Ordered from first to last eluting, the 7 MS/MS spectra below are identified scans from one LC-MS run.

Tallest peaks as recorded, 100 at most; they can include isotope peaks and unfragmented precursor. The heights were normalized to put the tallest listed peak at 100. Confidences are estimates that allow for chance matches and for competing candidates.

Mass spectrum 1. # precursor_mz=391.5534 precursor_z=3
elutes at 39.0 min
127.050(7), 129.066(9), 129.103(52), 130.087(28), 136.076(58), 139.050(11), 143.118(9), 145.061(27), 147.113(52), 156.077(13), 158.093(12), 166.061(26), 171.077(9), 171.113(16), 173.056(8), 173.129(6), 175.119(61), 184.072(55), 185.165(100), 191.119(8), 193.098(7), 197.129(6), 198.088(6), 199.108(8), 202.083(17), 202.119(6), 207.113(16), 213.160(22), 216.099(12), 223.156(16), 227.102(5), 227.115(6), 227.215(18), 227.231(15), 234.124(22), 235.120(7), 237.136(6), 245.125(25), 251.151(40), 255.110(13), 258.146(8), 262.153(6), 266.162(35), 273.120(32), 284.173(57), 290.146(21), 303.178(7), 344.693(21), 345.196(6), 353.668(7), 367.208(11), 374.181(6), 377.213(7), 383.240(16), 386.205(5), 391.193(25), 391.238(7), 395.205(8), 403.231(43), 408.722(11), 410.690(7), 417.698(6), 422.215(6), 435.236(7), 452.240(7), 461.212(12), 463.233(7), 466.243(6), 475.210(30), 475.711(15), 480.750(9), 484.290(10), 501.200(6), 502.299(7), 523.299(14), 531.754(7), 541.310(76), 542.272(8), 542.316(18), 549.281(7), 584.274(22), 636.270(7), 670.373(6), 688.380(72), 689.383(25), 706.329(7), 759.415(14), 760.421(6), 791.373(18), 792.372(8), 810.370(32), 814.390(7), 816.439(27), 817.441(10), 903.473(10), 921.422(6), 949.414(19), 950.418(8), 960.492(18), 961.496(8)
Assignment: VLGSGAFGTVHK
Match confidence: 99%
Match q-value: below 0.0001
Observed mass: 1171.638 Da
Order taken from the database: V1-L2
Marked peaks:
129.103	y1-18
130.087	y1-17
147.113	y1
184.072	GSG-18 internal
185.165	a2
198.088	SGA-18 internal
202.083	GSG internal
213.160	b2
216.099	SGA internal
258.146	LGS internal
262.153	y5-18^2+
266.162	y2-18
273.120	GSGA internal
284.173	y2
344.693	y6^2+
345.196	y6^2+ 13C
383.240	y3
395.205	GTVH internal
408.722	y8^2+
452.240	y9^2+
480.750	y10^2+
484.290	y4
523.299	y5-18
541.310	y5
542.316	y5 13C
670.373	y6-18
688.380	y6
689.383	y6 13C
759.415	y7
760.421	y7 13C
816.439	y8
817.441	y8 13C
903.473	y9
960.492	y10
961.496	y10 13C

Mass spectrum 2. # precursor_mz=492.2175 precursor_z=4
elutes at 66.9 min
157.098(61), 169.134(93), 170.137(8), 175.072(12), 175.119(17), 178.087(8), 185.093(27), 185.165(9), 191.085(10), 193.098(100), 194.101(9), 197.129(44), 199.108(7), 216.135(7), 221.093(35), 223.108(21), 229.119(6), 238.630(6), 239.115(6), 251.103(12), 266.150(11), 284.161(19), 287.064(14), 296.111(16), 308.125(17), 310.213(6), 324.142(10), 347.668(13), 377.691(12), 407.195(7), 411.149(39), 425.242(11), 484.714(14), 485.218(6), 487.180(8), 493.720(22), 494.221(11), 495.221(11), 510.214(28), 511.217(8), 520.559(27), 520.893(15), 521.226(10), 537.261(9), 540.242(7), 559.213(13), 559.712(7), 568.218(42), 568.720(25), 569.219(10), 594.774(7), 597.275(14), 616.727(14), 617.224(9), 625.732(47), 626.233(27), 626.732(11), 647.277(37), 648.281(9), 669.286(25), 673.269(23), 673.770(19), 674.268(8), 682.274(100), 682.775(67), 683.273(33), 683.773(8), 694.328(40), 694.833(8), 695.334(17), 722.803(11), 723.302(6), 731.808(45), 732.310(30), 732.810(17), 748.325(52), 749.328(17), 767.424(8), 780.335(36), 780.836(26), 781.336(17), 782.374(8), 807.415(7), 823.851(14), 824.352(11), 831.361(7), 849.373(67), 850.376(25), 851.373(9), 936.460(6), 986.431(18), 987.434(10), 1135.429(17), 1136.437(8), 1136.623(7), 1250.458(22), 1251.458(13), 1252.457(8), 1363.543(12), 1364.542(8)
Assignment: VGYSPVLDC[+45.9877]HTTHVSC[+45.9877]R
Match confidence: 90%
Observed mass: 1964.841 Da
Marked peaks:
157.098	b2
169.134	PV-28 internal
170.137	PV-28 internal 13C
175.119	y1
185.093	SP internal
193.098	GY-28 internal
194.101	GY-28 internal 13C
197.129	PV internal
221.093	GY internal
223.108	YS-28 internal
229.119	LD internal
239.115	HT internal
251.103	YS internal
266.150	SPV-18 internal
284.161	SPV internal
287.064	C[+45.9877]H internal
308.125	GYS internal
310.213	PVL internal
324.142	y5^2+
407.195	b4
411.149	y3
425.242	PVLD internal
484.714	y8-18^2+
485.218	y8-18^2+ 13C
510.214	y4
511.217	y4 13C
520.559	y13^3+
520.893	y13^3+ 13C
521.226	y13^3+ 13C2
559.213	y9-18^2+
559.712	y9-18^2+ 13C
568.218	y9^2+
568.720	y9^2+ 13C
569.219	y9^2+ 13C2
616.727	y10-18^2+
617.224	y10-18^2+ 13C
625.732	y10^2+
626.233	y10^2+ 13C
626.732	y10^2+ 13C2
647.277	y5
648.281	y5 13C
673.269	y11-18^2+
673.770	y11-18^2+ 13C
674.268	y11-18^2+ 13C2
682.274	y11^2+
682.775	y11^2+ 13C
683.273	y11^2+ 13C2
683.773	y11^2+ 13C3
722.803	y12-18^2+
723.302	y12-18^2+ 13C
731.808	y12^2+
732.310	y12^2+ 13C
732.810	y12^2+ 13C2
748.325	y6
749.328	y6 13C
780.335	y13^2+
780.836	y13^2+ 13C
781.336	y13^2+ 13C2
823.851	y14^2+
824.352	y14^2+ 13C
831.361	y7-18
849.373	y7
850.376	y7 13C
851.373	y7 13C2
986.431	y8
987.434	y8 13C
1135.429	y9
1136.437	y9 13C
1250.458	y10
1251.458	y10 13C
1252.457	y10 13C2
1363.543	y11
1364.542	y11 13C

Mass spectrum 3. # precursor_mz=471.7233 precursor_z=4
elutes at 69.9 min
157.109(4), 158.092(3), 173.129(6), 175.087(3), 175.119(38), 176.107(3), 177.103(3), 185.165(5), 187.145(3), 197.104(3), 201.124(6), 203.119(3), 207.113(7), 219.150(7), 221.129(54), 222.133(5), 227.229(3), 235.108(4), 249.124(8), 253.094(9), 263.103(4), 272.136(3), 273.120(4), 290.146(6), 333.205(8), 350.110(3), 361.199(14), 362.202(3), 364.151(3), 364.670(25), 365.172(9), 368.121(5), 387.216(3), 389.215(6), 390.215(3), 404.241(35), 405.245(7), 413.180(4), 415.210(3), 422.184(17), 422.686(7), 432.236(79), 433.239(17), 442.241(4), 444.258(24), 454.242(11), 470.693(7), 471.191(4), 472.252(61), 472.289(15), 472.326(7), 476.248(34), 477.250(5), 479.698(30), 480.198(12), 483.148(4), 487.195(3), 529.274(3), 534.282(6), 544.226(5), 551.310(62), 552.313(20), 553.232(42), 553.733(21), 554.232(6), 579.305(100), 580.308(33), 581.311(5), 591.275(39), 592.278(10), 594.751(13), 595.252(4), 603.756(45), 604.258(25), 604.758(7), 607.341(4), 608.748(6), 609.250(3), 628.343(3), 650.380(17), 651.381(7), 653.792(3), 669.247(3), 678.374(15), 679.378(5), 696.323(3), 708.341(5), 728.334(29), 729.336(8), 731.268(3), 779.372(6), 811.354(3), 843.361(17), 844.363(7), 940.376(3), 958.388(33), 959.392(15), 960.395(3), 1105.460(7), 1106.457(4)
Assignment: RGFAFVTFDDHDSVDR
Match confidence: 99%
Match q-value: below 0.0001
Observed mass: 1882.864 Da
Order taken from the database: R1-F3
Marked peaks:
157.109	y1-18
158.092	y1-17
173.129	VT-28 internal
175.119	y1
197.104	b2-17
201.124	VT internal
221.129	TF-28 internal
222.133	TF-28 internal 13C
235.108	FD-28 internal
249.124	TF internal
253.094	DH internal
263.103	FD internal
272.136	y2-18
273.120	y2-17
290.146	y2
333.205	a3
361.199	b3
362.202	b3 13C
364.151	TFD internal
364.670	y6^2+
365.172	y6^2+ 13C
368.121	DDH internal
389.215	y3
390.215	y3 13C
404.241	a4
405.245	a4 13C
413.180	y7-18^2+
415.210	b4-17
422.184	y7^2+
422.686	y7^2+ 13C
432.236	b4
433.239	b4 13C
476.248	y4
477.250	y4 13C
479.698	y8^2+
480.198	y8^2+ 13C
483.148	DDHD internal
544.226	y9-18^2+
551.310	a5
552.313	a5 13C
553.232	y9^2+
553.733	y9^2+ 13C
554.232	y9^2+ 13C2
579.305	b5
580.308	b5 13C
581.311	b5 13C2
591.275	y5
592.278	y5 13C
594.751	y10-18^2+
595.252	y10-18^2+ 13C
603.756	y10^2+
604.258	y10^2+ 13C
604.758	y10^2+ 13C2
650.380	a6
651.381	a6 13C
678.374	b6
679.378	b6 13C
728.334	y6
729.336	y6 13C
843.361	y7
844.363	y7 13C
940.376	y8-18
958.388	y8
959.392	y8 13C
960.395	y8 13C2
1105.460	y9
1106.457	y9 13C

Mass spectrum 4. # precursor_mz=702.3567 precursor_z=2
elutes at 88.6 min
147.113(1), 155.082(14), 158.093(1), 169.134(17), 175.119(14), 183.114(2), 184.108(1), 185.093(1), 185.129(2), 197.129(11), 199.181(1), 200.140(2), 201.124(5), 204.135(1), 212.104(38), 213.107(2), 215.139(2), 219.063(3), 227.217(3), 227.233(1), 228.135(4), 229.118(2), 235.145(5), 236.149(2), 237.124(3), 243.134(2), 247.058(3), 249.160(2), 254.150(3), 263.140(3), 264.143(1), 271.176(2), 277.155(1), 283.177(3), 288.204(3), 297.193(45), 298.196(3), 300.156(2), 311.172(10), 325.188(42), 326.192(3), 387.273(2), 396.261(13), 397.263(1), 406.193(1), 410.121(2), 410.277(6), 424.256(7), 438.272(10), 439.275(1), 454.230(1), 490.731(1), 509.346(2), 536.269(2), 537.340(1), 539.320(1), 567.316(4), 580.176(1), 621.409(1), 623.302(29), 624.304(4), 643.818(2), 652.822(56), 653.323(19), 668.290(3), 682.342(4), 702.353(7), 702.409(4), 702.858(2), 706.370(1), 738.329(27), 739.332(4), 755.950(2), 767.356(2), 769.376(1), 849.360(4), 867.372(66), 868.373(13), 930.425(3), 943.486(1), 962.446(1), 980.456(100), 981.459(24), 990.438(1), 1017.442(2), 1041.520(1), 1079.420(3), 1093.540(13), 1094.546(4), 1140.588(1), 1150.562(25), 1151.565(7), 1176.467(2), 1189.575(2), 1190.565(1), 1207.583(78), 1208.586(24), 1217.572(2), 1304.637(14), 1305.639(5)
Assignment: VPGGIIEDSC[+45.9877]VLR
Match confidence: 90%
Observed mass: 1402.699 Da
Marked peaks:
155.082	PG internal
158.093	y1-17
169.134	a2
175.119	y1
197.129	b2
212.104	PGG internal
213.107	PGG internal 13C
215.139	IE-28 internal
228.135	GGI internal
243.134	IE internal
254.150	b3
271.176	y2-17
283.177	a4
288.204	y2
311.172	b4
325.188	PGGI internal
326.192	PGGI internal 13C
387.273	y3
396.261	a5
397.263	a5 13C
424.256	b5
438.272	PGGII internal
439.275	PGGII internal 13C
490.731	y8^2+
509.346	a6
536.269	y4
537.340	b6
567.316	PGGIIE internal
623.302	y5
624.304	y5 13C
643.818	y12-18^2+
652.822	y12^2+
653.323	y12^2+ 13C
702.353	prec^2+
702.858	prec^2+ 13C
738.329	y6
739.332	y6 13C
849.360	y7-18
867.372	y7
868.373	y7 13C
962.446	y8-18
980.456	y8
981.459	y8 13C
1017.442	b10
1093.540	y9
1094.546	y9 13C
1150.562	y10
1151.565	y10 13C
1189.575	y11-18
1207.583	y11
1208.586	y11 13C
1304.637	y12
1305.639	y12 13C

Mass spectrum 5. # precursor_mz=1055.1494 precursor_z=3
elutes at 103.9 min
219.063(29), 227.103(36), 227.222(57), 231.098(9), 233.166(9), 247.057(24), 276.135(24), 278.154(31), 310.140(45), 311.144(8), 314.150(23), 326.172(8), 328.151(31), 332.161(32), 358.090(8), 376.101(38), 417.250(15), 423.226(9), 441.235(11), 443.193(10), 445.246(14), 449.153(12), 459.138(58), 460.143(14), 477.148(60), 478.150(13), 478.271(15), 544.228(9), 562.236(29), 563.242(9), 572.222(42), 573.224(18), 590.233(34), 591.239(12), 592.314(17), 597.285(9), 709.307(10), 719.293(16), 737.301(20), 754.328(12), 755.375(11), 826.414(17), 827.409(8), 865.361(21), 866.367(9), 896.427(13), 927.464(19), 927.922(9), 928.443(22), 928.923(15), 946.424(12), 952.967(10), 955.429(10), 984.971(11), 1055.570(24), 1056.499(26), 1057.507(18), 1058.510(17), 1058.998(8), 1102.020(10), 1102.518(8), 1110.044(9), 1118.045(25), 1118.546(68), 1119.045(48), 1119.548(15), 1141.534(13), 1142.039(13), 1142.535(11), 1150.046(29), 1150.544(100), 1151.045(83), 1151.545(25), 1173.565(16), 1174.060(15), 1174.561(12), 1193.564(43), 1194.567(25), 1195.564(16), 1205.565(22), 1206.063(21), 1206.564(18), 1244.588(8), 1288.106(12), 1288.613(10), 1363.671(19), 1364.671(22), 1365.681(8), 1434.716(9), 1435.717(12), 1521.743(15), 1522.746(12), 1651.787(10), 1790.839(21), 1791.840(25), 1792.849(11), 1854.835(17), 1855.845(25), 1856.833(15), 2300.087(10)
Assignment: C[+45.9877]PETLFQPSFIGM[+15.9949]ESAGIHETAYNSIMK
Match confidence: 90%
Observed mass: 3162.426 Da
Marked peaks:
219.063	a2
247.057	b2
278.154	y2
310.140	PET-18 internal
311.144	PET-18 internal 13C
314.150	PSF-18 internal
328.151	PET internal
332.161	PSF internal
358.090	b3-18
376.101	b3
441.235	PETL internal
445.246	PSFI internal
449.153	a4
459.138	b4-18
460.143	b4-18 13C
477.148	b4
478.150	b4 13C
478.271	y4
562.236	a5
563.242	a5 13C
572.222	b5-18
573.224	b5-18 13C
590.233	b5
591.239	b5 13C
592.314	y5
597.285	y10^2+
709.307	a6
719.293	b6-18
737.301	b6
755.375	y6
826.414	y7
865.361	b7
866.367	b7 13C
927.464	y8
927.922	y17^2+
1118.045	y21-64^2+
1141.534	y21-17^2+
1142.039	y21-17^2+ 13C
1142.535	y21-17^2+ 13C2
1150.046	y21^2+
1193.564	y10
1194.567	y10 13C
1195.564	y10 13C2
1205.565	y22-17^2+
1206.063	y22-17^2+ 13C
1206.564	y22-17^2+ 13C2
1363.671	y12
1364.671	y12 13C
1365.681	y12 13C2
1434.716	y13
1435.717	y13 13C
1521.743	y14
1522.746	y14 13C
1790.839	y17-64
1791.840	y17-64 13C
1792.849	y17-64 13C2
1854.835	y17
1855.845	y17 13C
1856.833	y17 13C2

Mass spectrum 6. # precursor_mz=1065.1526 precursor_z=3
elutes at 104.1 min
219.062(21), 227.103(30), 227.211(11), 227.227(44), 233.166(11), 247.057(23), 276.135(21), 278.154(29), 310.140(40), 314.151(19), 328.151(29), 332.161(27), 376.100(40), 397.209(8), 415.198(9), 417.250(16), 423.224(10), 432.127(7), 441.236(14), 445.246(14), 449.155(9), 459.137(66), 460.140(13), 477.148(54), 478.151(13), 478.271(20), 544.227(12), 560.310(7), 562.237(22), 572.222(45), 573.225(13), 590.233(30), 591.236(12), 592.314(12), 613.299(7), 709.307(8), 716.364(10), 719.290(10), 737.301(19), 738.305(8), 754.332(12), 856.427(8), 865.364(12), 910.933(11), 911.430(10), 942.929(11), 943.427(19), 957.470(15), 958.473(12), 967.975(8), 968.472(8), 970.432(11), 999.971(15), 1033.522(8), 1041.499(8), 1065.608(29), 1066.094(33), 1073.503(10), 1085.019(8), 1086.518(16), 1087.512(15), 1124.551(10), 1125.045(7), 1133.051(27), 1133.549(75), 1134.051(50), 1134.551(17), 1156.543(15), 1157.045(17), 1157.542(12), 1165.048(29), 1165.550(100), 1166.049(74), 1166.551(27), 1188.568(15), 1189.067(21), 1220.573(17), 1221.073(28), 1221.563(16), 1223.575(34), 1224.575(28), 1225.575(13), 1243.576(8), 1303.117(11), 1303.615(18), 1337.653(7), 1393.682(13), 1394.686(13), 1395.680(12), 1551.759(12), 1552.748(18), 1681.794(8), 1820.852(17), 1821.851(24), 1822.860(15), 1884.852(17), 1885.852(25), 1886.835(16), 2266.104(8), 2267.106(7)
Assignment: C[+45.9877]PETLFQPSFIGM[+15.9949]ESAGIHETTYNSIMK
Match confidence: 90%
Observed mass: 3192.436 Da
Marked peaks:
219.062	a2
247.057	b2
278.154	y2
310.140	PET-18 internal
314.151	PSF-18 internal
328.151	PET internal
332.161	PSF internal
376.100	b3
441.236	PETL internal
445.246	PSFI internal
449.155	a4
459.137	b4-18
460.140	b4-18 13C
477.148	b4
478.151	b4 13C
478.271	y4
562.237	a5
572.222	b5-18
573.225	b5-18 13C
590.233	b5
591.236	b5 13C
592.314	y5
709.307	a6
716.364	PETLFQ internal
719.290	b6-18
737.301	b6
738.305	b6 13C
856.427	y7
865.364	b7
910.933	y17-64^2+
911.430	y17-64^2+ 13C
942.929	y17^2+
943.427	y17^2+ 13C
957.470	y8
958.473	y8 13C
1086.518	y9
1087.512	y9 13C
1133.051	y21-64^2+
1156.543	y21-17^2+
1157.045	y21-17^2+ 13C
1157.542	y21-17^2+ 13C2
1165.048	y21^2+
1220.573	y22-17^2+
1221.073	y22-17^2+ 13C
1223.575	y10
1224.575	y10 13C
1225.575	y10 13C2
1393.682	y12
1394.686	y12 13C
1395.680	y12 13C2
1551.759	y14
1820.852	y17-64
1821.851	y17-64 13C
1822.860	y17-64 13C2
1884.852	y17
1885.852	y17 13C

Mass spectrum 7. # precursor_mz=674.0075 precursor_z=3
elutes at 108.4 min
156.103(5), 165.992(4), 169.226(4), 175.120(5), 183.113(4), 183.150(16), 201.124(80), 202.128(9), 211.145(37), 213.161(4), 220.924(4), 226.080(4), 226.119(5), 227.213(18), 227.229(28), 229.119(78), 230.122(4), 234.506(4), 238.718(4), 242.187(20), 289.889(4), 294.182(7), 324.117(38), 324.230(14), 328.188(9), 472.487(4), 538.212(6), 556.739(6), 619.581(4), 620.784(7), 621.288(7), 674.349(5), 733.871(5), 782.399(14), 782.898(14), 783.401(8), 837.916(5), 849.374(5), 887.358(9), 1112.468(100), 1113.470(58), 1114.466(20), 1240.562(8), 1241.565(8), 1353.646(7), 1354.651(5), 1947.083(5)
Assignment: DIVEPLLKPQWYVDC[+45.9877]R
Match confidence: 90%
Observed mass: 2019.001 Da
Marked peaks:
175.120	y1
183.150	PL-28 internal
201.124	a2
202.128	a2 13C
211.145	PL internal
213.161	IV internal
226.119	PQ internal
229.119	b2
230.122	b2 13C
242.187	LK internal
324.117	y2
324.230	PLL internal
328.188	b3
538.212	y4
556.739	y8^2+
620.784	y9^2+
621.288	y9^2+ 13C
733.871	y11^2+
782.399	y12^2+
782.898	y12^2+ 13C
783.401	y12^2+ 13C2
837.916	y13-18^2+
887.358	y6
1112.468	y8
1113.470	y8 13C
1114.466	y8 13C2
1240.562	y9
1241.565	y9 13C
1353.646	y10
1354.651	y10 13C

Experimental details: The sample derives from Danio rerio. The proteins were cleaved with trypsin. The fragmentation method was HCD.